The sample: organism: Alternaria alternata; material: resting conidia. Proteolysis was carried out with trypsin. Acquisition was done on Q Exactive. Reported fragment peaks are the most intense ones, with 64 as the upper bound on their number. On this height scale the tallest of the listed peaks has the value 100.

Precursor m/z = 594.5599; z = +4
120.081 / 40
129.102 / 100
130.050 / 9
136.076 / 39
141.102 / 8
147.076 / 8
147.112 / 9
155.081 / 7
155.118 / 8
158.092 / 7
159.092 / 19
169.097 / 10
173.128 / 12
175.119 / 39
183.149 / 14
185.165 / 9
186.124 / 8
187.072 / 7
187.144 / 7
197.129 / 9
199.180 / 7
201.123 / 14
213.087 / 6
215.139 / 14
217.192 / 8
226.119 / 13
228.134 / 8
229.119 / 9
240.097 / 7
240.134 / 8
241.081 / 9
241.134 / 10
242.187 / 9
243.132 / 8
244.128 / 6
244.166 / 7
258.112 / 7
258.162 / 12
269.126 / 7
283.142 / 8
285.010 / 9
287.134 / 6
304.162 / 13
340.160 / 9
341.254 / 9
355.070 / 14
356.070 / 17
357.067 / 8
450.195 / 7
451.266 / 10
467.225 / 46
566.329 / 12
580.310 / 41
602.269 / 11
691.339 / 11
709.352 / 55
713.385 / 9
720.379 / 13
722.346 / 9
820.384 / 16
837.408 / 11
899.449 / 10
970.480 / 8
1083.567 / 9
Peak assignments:
imm Y	136.076
y1-NH3	158.092
y1	175.119
b2	242.187
y2-NH3	287.134
y2	304.162
b3	341.254
y3-NH3	450.195
y3	467.225
y4	580.310
y5-H2O	691.339
y5	709.352
b6	713.385
b14 2+	720.379
y6-NH3	820.384
y6	837.408
b8	899.449
b9	970.480
b10	1083.567
Rank 1: KIVEENADALKGGNVQELYER
How sure: confident
Chemical formula: C102H167N29O36
Theoretical neutral mass: 2374.2129 Da
Precursor mass error: -1.0 ppm
Bonds covered: 13 of 20
Stretches of unproven order: K1-I2, E4-N6, A7-D8, K11-N14